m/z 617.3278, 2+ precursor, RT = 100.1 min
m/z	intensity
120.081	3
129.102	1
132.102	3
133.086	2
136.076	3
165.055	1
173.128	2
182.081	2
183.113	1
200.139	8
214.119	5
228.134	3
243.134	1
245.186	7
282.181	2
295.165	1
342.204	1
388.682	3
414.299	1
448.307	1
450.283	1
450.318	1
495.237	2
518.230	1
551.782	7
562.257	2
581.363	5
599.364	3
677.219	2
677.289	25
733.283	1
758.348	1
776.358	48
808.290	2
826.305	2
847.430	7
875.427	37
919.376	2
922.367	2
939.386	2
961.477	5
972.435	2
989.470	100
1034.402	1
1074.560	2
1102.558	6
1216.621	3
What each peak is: {"132.102": "y1", "245.186": "y2", "562.257": "b4", "677.289": "b5", "776.358": "b6", "388.682": "b6++", "875.427": "b7", "989.470": "b8", "495.237": "b8++", "1102.558": "b9", "551.782": "b9++", "342.204": "y3-NH3", "758.348": "b6-H2O", "972.435": "b8-NH3", "847.430": "a7", "961.477": "a8", "1074.560": "a9", "200.139": "internal NI-CO", "214.119": "internal VN", "228.134": "internal NI", "120.081": "imm. F"}
Proposed sequence: REFEDVVNIL (confident, 99%)
Mods: none
Mass error: +0.8 ppm
Share of listed intensity explained: 85%
Bonds covered: 6 of 9
Organism: Homo sapiens
Order not shown by the fragments: R1-E4

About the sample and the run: Origin (species): Homo sapiens. Experimental condition: material: primary tumor tissue (colon); clinical group: colorectal adenocarcinoma; extract: HLA class I peptides (W6/32 immunoprecipitation). Take into account that no protease digestion was applied to these peptides. Mass spectrometer used: Orbitrap Ascend.